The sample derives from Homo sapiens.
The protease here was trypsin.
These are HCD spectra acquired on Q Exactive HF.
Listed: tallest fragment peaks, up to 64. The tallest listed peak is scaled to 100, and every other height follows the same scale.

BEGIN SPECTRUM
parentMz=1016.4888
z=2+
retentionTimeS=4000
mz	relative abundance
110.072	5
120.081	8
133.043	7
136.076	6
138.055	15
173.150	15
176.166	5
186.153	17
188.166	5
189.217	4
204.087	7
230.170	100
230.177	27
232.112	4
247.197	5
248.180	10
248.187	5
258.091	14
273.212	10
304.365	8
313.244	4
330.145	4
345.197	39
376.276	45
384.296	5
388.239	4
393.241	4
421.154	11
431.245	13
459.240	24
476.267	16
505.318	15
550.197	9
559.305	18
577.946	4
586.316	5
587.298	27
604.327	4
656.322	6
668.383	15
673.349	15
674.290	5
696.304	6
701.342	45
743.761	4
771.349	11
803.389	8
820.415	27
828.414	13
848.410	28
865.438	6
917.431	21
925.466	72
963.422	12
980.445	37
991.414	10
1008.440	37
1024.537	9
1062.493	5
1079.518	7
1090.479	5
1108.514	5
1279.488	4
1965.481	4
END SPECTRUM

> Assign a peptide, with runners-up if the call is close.
- [TMT6plex]-DNQNFC[Carbamidomethyl]VPC[Carbamidomethyl]YEK[TMT6plex] | secure, 99%

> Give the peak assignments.
120.081: imm. F; 133.043: imm. C(cam); 136.076: imm. Y; 230.170: tag ion; 258.091: internal PC[Carbamidomethyl]; 345.197: b(1); 376.276: y(1); 421.154: internal PC[Carbamidomethyl]Y; 431.245: a(2); 459.240: b(2); 505.318: y(2); 550.197: internal PC[Carbamidomethyl]YE; 559.305: a(3); 587.298: b(3); 668.383: y(3); 673.349: a(4); 701.342: b(4); 820.415: a(5); 828.414: y(4); 848.410: b(5); 925.466: y(5); 980.445: a(6); 991.414: b(6)-NH3; 1008.440: b(6); 1024.537: y(6); 1090.479: b(7)-NH3

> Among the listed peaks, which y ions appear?
y1, y2, y3, y4, y5 and y6.